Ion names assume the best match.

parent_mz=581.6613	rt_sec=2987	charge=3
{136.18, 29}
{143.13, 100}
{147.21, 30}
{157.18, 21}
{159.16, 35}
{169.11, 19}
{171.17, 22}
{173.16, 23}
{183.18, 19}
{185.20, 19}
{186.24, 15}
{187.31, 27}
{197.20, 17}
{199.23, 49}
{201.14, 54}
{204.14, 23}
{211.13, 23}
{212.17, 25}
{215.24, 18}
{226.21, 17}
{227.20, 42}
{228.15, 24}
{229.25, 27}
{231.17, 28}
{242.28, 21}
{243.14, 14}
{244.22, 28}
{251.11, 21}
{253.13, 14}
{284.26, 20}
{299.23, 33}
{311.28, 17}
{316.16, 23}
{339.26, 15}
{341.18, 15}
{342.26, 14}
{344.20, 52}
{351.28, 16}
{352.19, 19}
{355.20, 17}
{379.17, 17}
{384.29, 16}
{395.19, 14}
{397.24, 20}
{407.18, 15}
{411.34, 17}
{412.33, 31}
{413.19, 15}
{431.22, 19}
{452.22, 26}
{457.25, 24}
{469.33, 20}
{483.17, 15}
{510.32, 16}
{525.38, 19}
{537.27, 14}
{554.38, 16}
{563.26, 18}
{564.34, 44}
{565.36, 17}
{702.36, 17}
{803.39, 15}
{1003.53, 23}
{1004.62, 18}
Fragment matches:
  147.21 y1
  204.14 y2
  351.28 y3
  452.22 y4
  565.36 y5
  702.36 y6
  803.39 y7
  1003.53 y9
  171.17 b2
  284.26 b3
  397.24 b4
  199.23 b4 2+
  143.13 a2
  1004.62 y9 13C
Suggested sequence: GLILDDISITHLTFGK
Confidence: almost certain, 99%
Also possible: nothing close
Modified residues: none | Monoisotopic mass: 1741.9614 Da | Share of listed intensity explained: 26% | Source protein: Prohibitin (408412, A0A7M7GMA7) | Location: 161-176 | Observed mass: 1741.962 Da

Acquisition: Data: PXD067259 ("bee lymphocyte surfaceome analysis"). The sample was prepared from Apis mellifera. Recorded for this sample: material: hemocytes; extract: cell-surface tryptic shaving peptides. For digestion, trypsin was used. Fragmentation: HCD; instrument: Orbitrap Exploris 240. Low-resolution MS/MS; allow 0.5 m/z on fragment masses.